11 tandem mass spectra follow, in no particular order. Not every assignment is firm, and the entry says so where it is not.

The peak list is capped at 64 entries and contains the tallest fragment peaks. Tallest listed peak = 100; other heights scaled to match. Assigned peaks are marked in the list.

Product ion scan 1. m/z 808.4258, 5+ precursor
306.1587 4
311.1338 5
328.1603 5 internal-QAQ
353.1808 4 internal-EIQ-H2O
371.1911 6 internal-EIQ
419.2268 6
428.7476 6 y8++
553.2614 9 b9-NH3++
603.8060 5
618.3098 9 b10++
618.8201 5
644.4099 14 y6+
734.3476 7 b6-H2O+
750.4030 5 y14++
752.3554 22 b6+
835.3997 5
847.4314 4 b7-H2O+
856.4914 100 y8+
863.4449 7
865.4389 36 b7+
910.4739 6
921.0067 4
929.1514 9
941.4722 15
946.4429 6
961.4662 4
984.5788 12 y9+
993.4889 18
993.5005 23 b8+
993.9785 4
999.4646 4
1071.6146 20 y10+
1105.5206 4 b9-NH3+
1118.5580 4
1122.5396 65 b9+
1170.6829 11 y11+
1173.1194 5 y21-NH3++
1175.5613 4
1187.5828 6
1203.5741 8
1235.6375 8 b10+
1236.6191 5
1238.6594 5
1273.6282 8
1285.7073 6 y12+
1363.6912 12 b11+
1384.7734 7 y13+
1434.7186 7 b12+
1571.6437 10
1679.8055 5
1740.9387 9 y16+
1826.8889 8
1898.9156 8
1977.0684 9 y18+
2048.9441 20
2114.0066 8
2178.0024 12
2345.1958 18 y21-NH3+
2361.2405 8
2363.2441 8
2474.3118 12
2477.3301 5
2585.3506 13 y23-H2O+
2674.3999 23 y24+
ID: KLHDEEIQELQAQIQEQHVQIDVDVSKPDLTAALR as its M+1 isotope
Certainty: 85%
Chemical formula: C174H286N50O60 | Calculated mass: 4036.0865 Da | Bond coverage: 17 of 34 | Protein: Vimentin (Vim, P31000) | Location: 236-270

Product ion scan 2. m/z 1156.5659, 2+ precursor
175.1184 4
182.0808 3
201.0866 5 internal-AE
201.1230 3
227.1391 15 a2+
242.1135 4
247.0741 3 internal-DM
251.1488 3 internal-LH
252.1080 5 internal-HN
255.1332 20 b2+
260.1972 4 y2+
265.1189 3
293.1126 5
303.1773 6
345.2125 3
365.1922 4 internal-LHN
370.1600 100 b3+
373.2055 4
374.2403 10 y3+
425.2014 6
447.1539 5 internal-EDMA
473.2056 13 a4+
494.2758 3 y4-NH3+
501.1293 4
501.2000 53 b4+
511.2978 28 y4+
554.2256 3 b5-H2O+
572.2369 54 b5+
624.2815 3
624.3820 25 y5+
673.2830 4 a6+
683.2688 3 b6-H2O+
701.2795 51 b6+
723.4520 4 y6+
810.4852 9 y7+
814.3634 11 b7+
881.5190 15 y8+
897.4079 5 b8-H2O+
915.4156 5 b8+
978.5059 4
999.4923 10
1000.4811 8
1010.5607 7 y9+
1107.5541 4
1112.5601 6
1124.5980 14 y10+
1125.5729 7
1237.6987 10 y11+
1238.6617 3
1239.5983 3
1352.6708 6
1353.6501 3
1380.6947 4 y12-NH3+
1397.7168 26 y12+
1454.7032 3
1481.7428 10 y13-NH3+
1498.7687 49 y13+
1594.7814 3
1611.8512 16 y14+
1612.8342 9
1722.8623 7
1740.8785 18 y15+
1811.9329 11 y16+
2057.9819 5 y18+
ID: [Delta:H(2)C(2)]-VEDMAELTC[Carbamidomethyl]LNEASVLHNLK
Certainty: 90%
Calculated mass: 2311.1188 Da | Precursor error: -0.7 ppm | Bond coverage: 17 of 19

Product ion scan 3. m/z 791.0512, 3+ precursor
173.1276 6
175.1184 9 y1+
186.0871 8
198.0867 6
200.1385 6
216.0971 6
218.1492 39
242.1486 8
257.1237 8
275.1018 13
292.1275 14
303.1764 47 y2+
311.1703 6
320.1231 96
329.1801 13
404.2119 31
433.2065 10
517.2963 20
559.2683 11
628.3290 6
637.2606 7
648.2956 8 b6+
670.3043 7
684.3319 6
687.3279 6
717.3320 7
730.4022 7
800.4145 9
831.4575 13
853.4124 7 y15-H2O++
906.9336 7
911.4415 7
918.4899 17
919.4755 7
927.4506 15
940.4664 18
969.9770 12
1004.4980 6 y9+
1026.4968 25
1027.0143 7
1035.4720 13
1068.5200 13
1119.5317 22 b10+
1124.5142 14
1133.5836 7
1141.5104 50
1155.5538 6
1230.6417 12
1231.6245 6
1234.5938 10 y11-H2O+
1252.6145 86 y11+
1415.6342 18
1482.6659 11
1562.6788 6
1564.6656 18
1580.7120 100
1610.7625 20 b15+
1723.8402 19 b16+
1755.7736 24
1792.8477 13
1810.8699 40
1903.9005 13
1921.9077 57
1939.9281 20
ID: ASFT[Formyl]NVIETQFTVSGLTEDQR
Certainty: 20%
Close rivals: AS[Formyl]FTNVIETQFTVSGLTEDQR (confidence 10%); [Formyl]-ASFTNVIETQFTVSGLTEDQR (confidence 5%)

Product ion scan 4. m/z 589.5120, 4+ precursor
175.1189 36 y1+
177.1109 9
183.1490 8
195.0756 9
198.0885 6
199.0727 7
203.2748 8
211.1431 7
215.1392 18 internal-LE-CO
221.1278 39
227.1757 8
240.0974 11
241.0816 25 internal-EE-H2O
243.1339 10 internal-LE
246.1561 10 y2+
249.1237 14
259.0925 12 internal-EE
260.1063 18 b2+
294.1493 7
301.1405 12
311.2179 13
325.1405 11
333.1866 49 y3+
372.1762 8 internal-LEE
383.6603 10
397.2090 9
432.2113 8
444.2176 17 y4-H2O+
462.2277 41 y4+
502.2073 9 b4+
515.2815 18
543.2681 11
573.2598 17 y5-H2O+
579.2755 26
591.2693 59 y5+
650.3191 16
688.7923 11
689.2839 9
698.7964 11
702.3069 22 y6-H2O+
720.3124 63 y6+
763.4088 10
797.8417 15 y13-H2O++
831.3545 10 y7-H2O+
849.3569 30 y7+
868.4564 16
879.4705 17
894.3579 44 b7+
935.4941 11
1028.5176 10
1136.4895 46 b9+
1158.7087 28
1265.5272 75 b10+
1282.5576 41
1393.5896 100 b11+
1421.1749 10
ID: MQQNIQELEEQLEEEESAR + a sodium ion in place of a proton (+21.982 Da) (site open)
Certainty: 90%
Protein: Myosin-9 (Myh9, Q62812) | Location: 941-959

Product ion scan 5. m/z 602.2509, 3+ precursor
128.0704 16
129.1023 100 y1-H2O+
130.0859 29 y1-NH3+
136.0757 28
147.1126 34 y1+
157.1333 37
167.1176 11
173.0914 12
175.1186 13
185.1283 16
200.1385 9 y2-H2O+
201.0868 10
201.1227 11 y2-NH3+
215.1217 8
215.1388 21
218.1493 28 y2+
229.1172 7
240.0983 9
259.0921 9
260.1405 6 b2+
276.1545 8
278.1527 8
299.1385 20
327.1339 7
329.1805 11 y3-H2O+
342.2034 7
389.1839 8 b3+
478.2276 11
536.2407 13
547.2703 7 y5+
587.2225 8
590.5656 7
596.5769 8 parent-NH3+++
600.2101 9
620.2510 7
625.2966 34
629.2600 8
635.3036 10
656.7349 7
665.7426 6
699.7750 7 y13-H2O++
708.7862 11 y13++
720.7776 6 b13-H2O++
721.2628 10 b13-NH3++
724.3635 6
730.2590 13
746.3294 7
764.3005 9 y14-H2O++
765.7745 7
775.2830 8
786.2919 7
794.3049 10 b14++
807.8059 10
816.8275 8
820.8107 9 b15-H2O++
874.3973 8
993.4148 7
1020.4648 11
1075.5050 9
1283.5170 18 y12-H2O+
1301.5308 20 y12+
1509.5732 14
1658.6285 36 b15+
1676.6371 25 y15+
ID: KMEDGVGC[Carbamidomethyl]LETAEEAK + a calcium ion in place of two protons (+37.947 Da) (site open)
Certainty: 40%

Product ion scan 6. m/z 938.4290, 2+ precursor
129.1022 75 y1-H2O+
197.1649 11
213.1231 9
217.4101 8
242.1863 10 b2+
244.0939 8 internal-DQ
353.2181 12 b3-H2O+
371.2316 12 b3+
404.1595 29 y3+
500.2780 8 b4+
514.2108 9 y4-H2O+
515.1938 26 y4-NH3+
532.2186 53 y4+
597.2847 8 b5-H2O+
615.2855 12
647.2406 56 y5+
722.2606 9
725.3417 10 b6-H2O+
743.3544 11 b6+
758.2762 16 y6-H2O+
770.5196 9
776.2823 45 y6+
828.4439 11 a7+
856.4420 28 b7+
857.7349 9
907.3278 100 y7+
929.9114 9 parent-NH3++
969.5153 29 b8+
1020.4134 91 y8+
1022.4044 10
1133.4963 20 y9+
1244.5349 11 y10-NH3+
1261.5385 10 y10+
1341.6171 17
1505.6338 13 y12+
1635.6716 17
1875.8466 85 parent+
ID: KLEEDQIIMEDQN[Ammonia-loss]C[Carbamidomethyl]K
Certainty: 70%
Close rivals: KLEEDQIIMEDQ[Ammonia-loss]NC[Carbamidomethyl]K (confidence 5%)

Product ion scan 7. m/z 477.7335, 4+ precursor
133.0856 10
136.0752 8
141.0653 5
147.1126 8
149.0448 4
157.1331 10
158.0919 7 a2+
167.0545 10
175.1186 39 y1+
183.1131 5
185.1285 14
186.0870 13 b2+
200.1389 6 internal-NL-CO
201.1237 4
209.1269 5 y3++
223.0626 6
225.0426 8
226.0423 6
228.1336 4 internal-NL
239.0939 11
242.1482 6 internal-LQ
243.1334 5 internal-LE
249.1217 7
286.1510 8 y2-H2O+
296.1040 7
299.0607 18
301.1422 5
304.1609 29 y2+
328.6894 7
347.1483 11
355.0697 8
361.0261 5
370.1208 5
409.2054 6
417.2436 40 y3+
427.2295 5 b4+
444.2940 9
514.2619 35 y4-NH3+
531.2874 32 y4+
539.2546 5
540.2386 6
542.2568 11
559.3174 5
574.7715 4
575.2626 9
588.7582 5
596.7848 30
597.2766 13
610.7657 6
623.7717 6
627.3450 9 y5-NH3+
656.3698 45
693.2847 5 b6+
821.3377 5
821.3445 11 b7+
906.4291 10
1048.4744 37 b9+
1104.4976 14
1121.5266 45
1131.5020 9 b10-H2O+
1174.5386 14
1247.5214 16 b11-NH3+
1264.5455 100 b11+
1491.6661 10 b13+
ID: ANLQIDQINTDLNLER with a calcium ion in place of two protons (+37.947 Da); the site is not settled
Certainty: 90%
Protein: Myosin-9 (Myh9, Q62812) | Location: 1756-1771

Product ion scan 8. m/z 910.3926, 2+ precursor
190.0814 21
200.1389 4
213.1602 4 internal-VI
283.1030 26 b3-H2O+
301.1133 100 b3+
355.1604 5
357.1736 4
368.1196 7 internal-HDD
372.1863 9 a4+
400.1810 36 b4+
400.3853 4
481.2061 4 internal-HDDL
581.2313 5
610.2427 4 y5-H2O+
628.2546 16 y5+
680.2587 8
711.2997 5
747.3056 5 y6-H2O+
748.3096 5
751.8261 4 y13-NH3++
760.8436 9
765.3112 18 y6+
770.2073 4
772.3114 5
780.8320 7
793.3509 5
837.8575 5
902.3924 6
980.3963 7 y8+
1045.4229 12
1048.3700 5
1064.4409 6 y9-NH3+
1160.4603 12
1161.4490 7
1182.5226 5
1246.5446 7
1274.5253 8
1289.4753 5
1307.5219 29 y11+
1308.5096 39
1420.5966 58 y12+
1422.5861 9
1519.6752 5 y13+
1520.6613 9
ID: DGQVIN[Ammonia-loss]ETSQHHDDLE
Certainty: 30%
Close rivals: DGQVINETSQ[Ammonia-loss]HHDDLE (confidence 5%)

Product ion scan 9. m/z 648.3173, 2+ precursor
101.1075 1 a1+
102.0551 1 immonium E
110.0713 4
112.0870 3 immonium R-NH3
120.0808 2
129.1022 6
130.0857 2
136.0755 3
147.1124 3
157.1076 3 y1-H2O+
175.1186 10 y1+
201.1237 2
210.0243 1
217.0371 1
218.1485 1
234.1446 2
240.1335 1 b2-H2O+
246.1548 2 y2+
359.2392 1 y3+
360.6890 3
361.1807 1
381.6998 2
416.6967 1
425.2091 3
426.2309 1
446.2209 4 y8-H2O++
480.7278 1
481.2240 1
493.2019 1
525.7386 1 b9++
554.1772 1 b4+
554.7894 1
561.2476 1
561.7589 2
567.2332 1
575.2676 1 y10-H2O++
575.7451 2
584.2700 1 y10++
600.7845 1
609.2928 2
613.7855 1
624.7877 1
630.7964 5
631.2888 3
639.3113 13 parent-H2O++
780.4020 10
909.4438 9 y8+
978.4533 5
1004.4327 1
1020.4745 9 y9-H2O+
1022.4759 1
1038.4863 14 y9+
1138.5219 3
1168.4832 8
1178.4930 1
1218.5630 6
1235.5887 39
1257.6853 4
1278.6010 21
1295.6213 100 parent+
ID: KEEELQAALAR and a calcium ion in place of two protons (+37.947 Da), position not fixed by the fragments
Certainty: 90%

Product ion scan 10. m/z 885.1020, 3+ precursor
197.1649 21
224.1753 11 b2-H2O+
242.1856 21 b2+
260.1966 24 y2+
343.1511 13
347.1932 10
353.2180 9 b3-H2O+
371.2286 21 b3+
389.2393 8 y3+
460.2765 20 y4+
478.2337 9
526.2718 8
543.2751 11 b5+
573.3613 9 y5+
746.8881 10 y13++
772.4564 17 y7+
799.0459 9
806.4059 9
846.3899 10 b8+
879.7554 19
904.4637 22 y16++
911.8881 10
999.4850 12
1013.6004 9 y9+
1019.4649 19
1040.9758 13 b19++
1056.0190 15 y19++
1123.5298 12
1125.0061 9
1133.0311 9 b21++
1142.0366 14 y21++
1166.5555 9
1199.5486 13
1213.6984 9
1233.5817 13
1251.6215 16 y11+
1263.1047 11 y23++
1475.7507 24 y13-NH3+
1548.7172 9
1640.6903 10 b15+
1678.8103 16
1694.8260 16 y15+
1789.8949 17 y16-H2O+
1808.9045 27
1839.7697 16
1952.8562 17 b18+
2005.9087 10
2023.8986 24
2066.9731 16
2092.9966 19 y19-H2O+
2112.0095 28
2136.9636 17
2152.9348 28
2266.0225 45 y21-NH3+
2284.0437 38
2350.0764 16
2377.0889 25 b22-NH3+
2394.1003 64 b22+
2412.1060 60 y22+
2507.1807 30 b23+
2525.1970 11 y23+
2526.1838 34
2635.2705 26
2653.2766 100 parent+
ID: KLEGDSTDLSDQIAELQAQIAELK + a potassium ion in place of a proton (+37.956 Da) (site open)
Certainty: 90%
Protein: Myosin-9 (Myh9, Q62812) | Location: 1052-1075

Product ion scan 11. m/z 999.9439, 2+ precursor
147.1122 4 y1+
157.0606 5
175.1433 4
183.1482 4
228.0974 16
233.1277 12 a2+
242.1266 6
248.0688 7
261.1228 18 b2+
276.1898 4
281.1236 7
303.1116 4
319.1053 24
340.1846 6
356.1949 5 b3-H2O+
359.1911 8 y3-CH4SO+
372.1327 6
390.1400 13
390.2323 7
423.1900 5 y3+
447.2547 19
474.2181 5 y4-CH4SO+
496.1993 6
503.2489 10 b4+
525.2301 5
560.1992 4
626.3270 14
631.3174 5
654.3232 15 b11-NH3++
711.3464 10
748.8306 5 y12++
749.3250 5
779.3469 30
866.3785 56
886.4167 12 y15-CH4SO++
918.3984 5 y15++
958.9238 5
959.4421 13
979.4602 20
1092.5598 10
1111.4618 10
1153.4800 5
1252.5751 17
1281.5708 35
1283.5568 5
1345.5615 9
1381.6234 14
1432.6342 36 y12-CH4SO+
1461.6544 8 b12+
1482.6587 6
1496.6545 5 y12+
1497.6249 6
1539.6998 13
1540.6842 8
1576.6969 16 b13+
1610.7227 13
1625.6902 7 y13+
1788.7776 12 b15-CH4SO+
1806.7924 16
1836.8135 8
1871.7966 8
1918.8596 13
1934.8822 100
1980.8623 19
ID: YPIEHGIITNWDDM[Oxidation]EK, carrying a sodium ion in place of a proton (+21.982 Da) at an undetermined site
Certainty: 40%

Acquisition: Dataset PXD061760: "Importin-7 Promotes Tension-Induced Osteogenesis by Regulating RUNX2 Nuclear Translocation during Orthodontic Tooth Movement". organism=Rattus norvegicus. Digestion of the proteins employed trypsin. Acquired on Q Exactive. Charge deconvolution was applied to those fragments whose charge was readable.